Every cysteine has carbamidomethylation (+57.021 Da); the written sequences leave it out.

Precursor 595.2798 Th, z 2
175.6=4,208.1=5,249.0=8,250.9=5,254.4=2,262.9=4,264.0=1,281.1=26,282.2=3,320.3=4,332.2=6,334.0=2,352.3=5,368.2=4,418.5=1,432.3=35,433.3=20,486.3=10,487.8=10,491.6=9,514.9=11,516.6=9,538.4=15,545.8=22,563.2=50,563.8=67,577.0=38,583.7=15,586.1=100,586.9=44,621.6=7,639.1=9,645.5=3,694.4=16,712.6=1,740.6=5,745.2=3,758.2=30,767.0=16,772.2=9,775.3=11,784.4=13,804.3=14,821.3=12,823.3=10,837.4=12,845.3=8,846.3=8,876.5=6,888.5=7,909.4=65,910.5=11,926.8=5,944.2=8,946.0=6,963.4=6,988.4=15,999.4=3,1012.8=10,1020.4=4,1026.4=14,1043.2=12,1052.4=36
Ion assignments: 586.1 -> p-18^2, 909.4 -> y8, 1052.4 -> y9, 432.3 -> y4, 758.2 -> b6, 281.1 -> b2, 694.4 -> y6, 804.3 -> y7-18, 1026.4 -> b9-17, 910.5 -> y8 M+1, 845.3 -> b7, 944.2 -> b8, 368.2 -> b3
Possible peptides:
* HE[Methyl]SQM[Oxidation]DSVVK, 90%
PTMs: methylation on E2 and oxidation on M5 | Molecular formula: C48H80N14O19S | Precursor mass error: +0.5 ppm | Intensity explained: 39% | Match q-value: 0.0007 | Species: Homo sapiens | Residues the ladder does not order: M5-D6, V9-K10

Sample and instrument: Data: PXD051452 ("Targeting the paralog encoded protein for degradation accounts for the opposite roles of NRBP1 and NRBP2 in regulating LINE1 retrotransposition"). Sample origin: Homo sapiens. Conditions of this sample: strain: MCF-7; material: cells; extract: immunoprecipitate, in-gel trypsin digest. The protein sample was treated with trypsin for digestion. Expect fragment mass errors of up to 0.5 m/z.